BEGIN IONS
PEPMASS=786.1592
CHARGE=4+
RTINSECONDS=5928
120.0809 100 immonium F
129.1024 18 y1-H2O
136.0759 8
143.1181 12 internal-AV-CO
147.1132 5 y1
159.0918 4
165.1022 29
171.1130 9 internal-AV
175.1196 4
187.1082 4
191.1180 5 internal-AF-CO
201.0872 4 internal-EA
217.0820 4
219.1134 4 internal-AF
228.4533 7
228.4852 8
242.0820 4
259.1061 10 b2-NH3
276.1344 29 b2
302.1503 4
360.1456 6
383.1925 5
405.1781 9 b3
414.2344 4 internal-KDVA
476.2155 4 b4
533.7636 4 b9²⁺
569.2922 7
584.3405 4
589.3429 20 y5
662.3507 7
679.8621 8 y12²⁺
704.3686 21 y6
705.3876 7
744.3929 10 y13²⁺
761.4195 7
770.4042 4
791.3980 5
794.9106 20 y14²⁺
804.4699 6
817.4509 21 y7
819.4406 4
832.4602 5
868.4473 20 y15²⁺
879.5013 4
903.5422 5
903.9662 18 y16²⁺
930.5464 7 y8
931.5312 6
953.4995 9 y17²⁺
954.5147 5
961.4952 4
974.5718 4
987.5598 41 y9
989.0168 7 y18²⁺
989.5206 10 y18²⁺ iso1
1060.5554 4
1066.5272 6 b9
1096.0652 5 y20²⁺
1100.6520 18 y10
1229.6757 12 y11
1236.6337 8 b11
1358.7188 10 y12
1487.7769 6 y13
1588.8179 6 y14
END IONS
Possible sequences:
1. FQEAVTFKDVAVAFTEEELGLLDSAQRK - 99%
Share of listed intensity explained: 74%
Bond coverage: 20 of 27
Source protein: Zinc finger protein 235 (ZNF235, Q14590)
Location: 4-31
Species: Homo sapiens

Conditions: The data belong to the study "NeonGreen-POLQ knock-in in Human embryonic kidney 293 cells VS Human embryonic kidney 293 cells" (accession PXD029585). Sample from Homo sapiens. Digestion: trypsin. The peptide ions were fragmented by HCD; the mass spectrometer was Orbitrap Exploris 480.